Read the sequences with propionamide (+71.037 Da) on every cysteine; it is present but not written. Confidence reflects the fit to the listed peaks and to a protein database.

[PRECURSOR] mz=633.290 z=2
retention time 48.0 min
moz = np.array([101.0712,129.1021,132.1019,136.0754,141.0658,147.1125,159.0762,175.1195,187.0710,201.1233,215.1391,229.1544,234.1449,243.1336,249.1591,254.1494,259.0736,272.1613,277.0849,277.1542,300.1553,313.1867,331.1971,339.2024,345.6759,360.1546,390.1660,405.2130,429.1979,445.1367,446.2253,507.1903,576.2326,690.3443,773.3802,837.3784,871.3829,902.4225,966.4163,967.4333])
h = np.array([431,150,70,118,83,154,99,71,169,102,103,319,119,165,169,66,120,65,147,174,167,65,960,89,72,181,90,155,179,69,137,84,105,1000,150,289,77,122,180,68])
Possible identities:
1. ADIEM(ox)PFDPSK (99%)
Modified residues: oxidation on M5 | Formula: C55H84N12O20S | Monoisotopic mass: 1264.5646 Da | Cleavages seen: 8 of 10 | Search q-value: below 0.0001 | Source protein: Filamin B (FLNB, E1BKX7) | Position in protein: 1125-1135 | Species: Bos taurus | Order not shown by the fragments: A1-D2, P6-F7
Assignments: y1-H2O (129.1021), y1 (147.1125), a2 (159.0762), b2 (187.0710), internal-IE-CO (215.1391), y2 (234.1449), internal-IE (243.1336), internal-EM(ox)-H2O (259.0736), a3 (272.1613), internal-EM(ox) (277.0849), b3 (300.1553), y3-H2O (313.1867), y3 (331.1971), y6^2 (345.6759), internal-PFD (360.1546), internal-IEM(ox) (390.1660), b4 (429.1979), y4 (446.2253), internal-M(ox)PFD (507.1903), b5 (576.2326), y6 (690.3443), y7-CH4SO (773.3802), y7 (837.3784), b8-CH4SO (871.3829), y8-CH4SO (902.4225), y8 (966.4163)

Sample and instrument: The sample material stems from Bos taurus. The proteins underwent trypsin digestion. Analysis was carried out on Q Exactive HF.